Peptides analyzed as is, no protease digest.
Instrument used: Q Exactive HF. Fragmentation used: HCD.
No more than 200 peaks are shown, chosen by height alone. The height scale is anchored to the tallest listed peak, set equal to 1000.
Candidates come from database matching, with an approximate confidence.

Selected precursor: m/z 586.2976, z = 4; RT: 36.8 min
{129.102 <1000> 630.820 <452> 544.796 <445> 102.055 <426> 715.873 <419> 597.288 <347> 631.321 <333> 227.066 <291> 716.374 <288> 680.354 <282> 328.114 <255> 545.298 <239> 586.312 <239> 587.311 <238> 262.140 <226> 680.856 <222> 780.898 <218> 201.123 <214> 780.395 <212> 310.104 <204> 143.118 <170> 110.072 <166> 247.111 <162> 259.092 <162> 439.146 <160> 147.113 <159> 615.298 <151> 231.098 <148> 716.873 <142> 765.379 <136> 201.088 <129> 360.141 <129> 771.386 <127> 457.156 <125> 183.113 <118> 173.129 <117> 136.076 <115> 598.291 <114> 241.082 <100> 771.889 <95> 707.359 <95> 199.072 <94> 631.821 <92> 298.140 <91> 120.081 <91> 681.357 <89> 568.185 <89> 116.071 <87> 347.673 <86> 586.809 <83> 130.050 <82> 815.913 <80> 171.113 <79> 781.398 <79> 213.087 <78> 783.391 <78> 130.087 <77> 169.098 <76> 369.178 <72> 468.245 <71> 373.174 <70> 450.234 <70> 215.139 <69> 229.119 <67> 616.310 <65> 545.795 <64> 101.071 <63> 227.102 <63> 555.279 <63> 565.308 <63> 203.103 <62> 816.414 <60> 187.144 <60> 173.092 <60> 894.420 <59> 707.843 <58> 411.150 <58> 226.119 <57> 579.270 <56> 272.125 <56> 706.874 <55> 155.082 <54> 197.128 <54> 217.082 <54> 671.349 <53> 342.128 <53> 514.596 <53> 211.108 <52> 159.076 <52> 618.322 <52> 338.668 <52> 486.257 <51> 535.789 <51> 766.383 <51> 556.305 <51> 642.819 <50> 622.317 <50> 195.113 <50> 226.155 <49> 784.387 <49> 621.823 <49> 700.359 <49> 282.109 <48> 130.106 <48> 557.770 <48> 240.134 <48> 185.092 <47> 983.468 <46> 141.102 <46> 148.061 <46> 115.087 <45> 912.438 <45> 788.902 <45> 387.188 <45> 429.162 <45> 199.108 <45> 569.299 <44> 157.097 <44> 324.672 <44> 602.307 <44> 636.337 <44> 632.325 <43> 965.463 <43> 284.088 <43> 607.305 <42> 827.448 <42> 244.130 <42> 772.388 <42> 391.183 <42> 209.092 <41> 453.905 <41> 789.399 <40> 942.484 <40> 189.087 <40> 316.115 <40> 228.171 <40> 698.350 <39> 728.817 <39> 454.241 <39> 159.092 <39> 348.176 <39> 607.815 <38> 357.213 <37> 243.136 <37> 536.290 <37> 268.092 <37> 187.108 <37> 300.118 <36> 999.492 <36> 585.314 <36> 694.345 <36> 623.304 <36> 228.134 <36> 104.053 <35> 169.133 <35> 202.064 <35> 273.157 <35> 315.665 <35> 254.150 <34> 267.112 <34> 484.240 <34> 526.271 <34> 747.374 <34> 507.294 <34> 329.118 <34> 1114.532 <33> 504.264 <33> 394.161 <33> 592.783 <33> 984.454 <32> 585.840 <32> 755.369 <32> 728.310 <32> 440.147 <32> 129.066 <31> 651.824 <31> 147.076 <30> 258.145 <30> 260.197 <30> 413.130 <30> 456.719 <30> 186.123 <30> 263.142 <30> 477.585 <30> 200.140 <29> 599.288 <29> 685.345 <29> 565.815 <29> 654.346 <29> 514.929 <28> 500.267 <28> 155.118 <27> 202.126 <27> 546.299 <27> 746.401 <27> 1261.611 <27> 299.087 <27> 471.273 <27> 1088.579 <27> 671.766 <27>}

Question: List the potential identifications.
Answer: EVKEEPAEAVGDWRKNIEDK 99%

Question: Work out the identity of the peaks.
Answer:
a1	102.055
y1-H2O	129.102
y1-NH3	130.087
y1-H2O isotope	130.106
int(PA-CO)	141.102
int(AV-CO)	143.118
y1	147.113
int(VG)	157.097
immonium W	159.092
int(PA)	169.098
int(AV)	171.113
int(AE-CO)	173.092
int(EP-CO)	199.108
int(NI-CO)	200.140
int(AE)	201.088
a2	201.123
a2 isotope	202.126
int(EP-H2O)	209.092
b2-H2O	211.108
int(IE-CO)	215.139
int(EP)	227.102
int(NI)	228.134
int(VK)	228.171
b2	229.119
int(EE-CO)	231.098
int(KE-H2O)	240.134
int(EE-H2O)	241.082
int(IE)	243.136
y2-H2O	244.130
int(KE)	258.145
int(EE)	259.092
y2	262.140
y2 isotope	263.142
int(AEA)	272.125
int(EPA)	298.140
b6-H2O++	347.673
b6-H2O++ isotope	348.176
b3	357.213
int(PAEA)	369.178
y3-H2O	373.174
int(KEE)	387.188
y3	391.183
y11+++	453.905
y11+++ isotope	454.241
b8++	456.719
b4-H2O	468.245
y12+++	477.585
int(KEEP)	484.240
b4	486.257
y4	504.264
y8-H2O++	535.789
y8-H2O++ isotope	536.290
y8++	544.796
y8++ isotope	545.298
y8++ 2nd isotope	545.795
y8++ 3rd isotope	546.299
int(DWRK)	586.312
b5-H2O	597.288
b5-H2O isotope	598.291
y9++	602.307
b5	615.298
y10++	630.820
y10++ isotope	631.321
y10++ 2nd isotope	631.821
y10++ 3rd isotope	632.325
y11-H2O++	671.349
y11++	680.354
y11++ isotope	680.856
y11++ 2nd isotope	681.357
b18+++	694.345
y12-H2O++	706.874
y12-NH3++	707.359
y12++	715.873
y12++ isotope	716.374
y12++ 2nd isotope	716.873
y6	746.401
b7-H2O	765.379
b7-H2O isotope	766.383
y13-H2O++	771.386
y13-H2O++ isotope	771.889
y13-H2O++ 2nd isotope	772.388
y13++	780.395
y13++ isotope	780.898
precursor+++	781.398
b7	783.391
b7 isotope	784.387
y14++	815.913
y14++ isotope	816.414
b8-H2O	894.420
b8	912.438
b9-H2O	965.463
b9	983.468
y8	1088.579

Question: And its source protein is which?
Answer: Troponin I (B9VJM2), residues 142 to 161.